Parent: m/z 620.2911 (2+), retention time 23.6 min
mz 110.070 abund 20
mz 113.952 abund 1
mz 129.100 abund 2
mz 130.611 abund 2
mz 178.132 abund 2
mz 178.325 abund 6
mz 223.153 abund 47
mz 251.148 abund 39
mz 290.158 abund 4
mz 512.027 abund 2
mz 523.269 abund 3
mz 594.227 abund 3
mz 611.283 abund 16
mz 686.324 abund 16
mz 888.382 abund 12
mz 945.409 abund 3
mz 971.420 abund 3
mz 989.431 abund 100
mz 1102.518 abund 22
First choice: HITSDYGYGAR, firm
Modified residues: none
Theoretical neutral mass: 1238.5680 Da
Mass error: -0.3 ppm
Cleavages seen: 5 of 10
Termini: one end was not made by the enzyme
Residues whose order the peaks leave open: S4-D5, G7-R11
Explained peaks:
110.070  immonium H
223.153  a2+
251.148  b2+
523.269  y5+
611.283  precursor-H2O++
686.324  y6+
888.382  y8+
971.420  y9-H2O+
989.431  y9+
1102.518  y10+

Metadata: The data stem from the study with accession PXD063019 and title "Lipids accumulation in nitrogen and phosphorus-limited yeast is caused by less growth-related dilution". Organisms in this study: Yarrowia lipolytica and Rhodotorula toruloides. Conditions of this sample: strain: IFO0880; material: cells; method: label-free data-dependent acquisition, Orbitrap Fusion Lumos. The protein sample was treated with trypsin for digestion. Peptides were fragmented with HCD.